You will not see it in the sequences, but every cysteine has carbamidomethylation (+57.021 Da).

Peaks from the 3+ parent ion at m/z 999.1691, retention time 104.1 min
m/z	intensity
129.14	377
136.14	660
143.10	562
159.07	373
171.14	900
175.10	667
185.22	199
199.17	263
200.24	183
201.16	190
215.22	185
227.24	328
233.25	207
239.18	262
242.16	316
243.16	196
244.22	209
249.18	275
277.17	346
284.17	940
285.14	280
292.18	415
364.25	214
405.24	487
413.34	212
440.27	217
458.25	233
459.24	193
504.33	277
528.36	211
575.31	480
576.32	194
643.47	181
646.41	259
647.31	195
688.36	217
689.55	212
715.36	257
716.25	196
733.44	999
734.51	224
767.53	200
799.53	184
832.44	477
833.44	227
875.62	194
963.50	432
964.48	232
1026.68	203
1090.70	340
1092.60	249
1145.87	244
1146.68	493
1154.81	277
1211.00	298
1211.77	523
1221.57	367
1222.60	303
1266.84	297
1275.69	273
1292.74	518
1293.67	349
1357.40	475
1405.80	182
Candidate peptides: {"AVLYQLQESVDTDKLAEEMVSAATIDR": "99%"}
Theoretical neutral mass: 2994.4856 Da
Explained intensity: 52%
Cleavages seen: 16 of 26
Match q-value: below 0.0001
Protein: Uncharacterized protein (MSMEG_4476, A0R0R1)
Taxon: Mycolicibacterium smegmatis
Neutral mass: 2994.485 Da
Order not shown by the fragments: A1-V2, Y4-L6, E8-D11, T12-D13, T24-D26
Peaks accounted for:
ion	m/z
Imm-Y	136.14
a2	143.10
b2	171.14
y1	175.10
b3	284.17
y4	504.33
y5 or b5	575.31
y6	646.41
b6	688.36
y7-H2O	715.36
y7	733.44
y7 isotope	734.51
y14 2+	767.53
y8	832.44
y8 isotope	833.44
y16 2+	875.62
y9	963.50
y9 isotope	964.48
y20 2+	1090.70
y10	1092.60
y21 2+	1154.81
y22 2+ or b22 2+	1211.00
y11	1221.57
y11 isotope	1222.60
y12	1292.74
y12 isotope	1293.67
y13	1405.80

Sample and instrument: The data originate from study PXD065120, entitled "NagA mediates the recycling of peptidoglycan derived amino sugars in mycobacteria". Source species: Mycolicibacterium smegmatis. Sample conditions: material: whole cells; medium: Middlebrook 7H9; time: mid-exponential phase (OD600 0.8); genotype: wild type. Proteolysis: trypsin. What were the spectra measured on? Orbitrap Fusion. Fragments were measured at unit resolution, so match them within 0.5 m/z.